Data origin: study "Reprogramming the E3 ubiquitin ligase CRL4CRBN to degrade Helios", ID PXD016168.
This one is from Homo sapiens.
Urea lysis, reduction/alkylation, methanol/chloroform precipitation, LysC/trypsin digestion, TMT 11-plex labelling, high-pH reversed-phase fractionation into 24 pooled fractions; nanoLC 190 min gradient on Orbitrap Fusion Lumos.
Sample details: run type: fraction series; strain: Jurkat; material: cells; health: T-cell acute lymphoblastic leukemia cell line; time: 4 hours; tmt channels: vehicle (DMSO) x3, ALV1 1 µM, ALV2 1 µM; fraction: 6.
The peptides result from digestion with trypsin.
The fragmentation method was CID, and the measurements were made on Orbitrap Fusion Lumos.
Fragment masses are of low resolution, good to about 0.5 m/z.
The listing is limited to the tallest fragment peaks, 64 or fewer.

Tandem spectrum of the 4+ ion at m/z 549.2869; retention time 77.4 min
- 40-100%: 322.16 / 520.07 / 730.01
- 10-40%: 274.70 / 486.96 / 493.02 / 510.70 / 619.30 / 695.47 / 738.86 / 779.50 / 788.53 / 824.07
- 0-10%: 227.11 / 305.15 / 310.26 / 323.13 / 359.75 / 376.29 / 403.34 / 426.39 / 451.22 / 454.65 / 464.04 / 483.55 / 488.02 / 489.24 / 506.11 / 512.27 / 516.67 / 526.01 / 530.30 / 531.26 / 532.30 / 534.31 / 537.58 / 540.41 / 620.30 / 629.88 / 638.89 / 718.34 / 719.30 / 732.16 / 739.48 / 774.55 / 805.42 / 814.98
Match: [+229.1629]-EEWHGHVTALSVAPEFR
Chance of being right: 0.99
Modifications: a TMT 6/10/11-plex tag on the N-terminus | Monoisotopic mass: 2193.1170 Da | Error: +0.7 ppm | Share of listed intensity explained: 63% | Cleavages seen: 7 of 16 | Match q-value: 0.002 | Protein's organism: Homo sapiens | Measured neutral mass: 2193.118 Da | Residues whose order the peaks leave open: E1-A9, F16-R17
Fragment annotation:
- y4(2+), 274.70
- y2-17, 305.15
- y5(2+), 310.26
- y2, 322.16
- y6(2+), 359.75
- y3, 451.22
- b10(3+), 464.04
- b11(3+), 493.02
- b12(3+), 526.01
- y4-18, 530.30
- y4-17, 531.26
- y4-17 13C, 532.30
- y5, 619.30
- y5 13C, 620.30
- b9(2+), 638.89
- b10(2+), 695.47
- y6, 718.34
- y6 13C, 719.30
- b11-18(2+), 730.01
- b11(2+), 738.86
- b12-18(2+), 779.50
- b12(2+), 788.53
- y7, 805.42
- b13-18(2+), 814.98
- b13(2+), 824.07